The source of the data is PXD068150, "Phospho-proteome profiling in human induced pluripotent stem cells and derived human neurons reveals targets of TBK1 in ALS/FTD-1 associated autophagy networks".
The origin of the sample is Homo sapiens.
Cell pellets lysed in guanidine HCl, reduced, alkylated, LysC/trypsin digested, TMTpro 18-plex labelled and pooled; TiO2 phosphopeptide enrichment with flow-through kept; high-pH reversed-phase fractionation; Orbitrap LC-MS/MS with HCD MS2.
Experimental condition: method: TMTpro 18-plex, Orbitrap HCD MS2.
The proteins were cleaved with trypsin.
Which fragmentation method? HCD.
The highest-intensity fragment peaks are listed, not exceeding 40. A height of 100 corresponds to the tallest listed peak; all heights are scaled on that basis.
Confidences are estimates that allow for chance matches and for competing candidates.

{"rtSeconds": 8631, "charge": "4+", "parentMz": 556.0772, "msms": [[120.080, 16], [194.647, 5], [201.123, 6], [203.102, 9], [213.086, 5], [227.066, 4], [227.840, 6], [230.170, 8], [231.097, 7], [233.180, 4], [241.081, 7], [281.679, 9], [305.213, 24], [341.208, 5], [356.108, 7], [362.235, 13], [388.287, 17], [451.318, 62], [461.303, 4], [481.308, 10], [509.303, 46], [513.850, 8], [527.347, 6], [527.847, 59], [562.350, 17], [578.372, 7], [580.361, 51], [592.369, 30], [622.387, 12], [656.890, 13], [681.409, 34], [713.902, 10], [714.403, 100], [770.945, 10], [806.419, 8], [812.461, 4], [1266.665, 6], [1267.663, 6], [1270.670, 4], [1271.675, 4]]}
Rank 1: [TMTpro]-GFLK[TMTpro]EEDLTEK[TMTpro]
How sure: very high
Modifications: a TMTpro tag on the N-terminus, a TMTpro tag on K4 and a TMTpro tag on K11 | Theoretical neutral mass: 2220.2823 Da | Precursor error: -1.2 ppm | Explained intensity: 82% | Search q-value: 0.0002 | Protein match: Cystathionine beta-synthase (CBS, P35520) | Protein's organism: Homo sapiens | Measured neutral mass: 2220.280 Da
Fragment annotation:
  120.080 imm F
  203.102 int(TE-28)
  213.086 int(TE-18)
  231.097 int(TE)
  281.679 y2-18^2
  305.213 intact tag
  341.208 y3^2
  362.235 b1
  451.318 y1
  481.308 a2
  509.303 b2
  527.847 b4^2
  562.350 y2-18
  580.361 y2
  592.369 b5^2
  622.387 b3
  656.890 b6^2
  681.409 y3
  714.403 b7^2
  770.945 b8^2
  806.419 int(K[TMTpro]EED)
  812.461 b9-18^2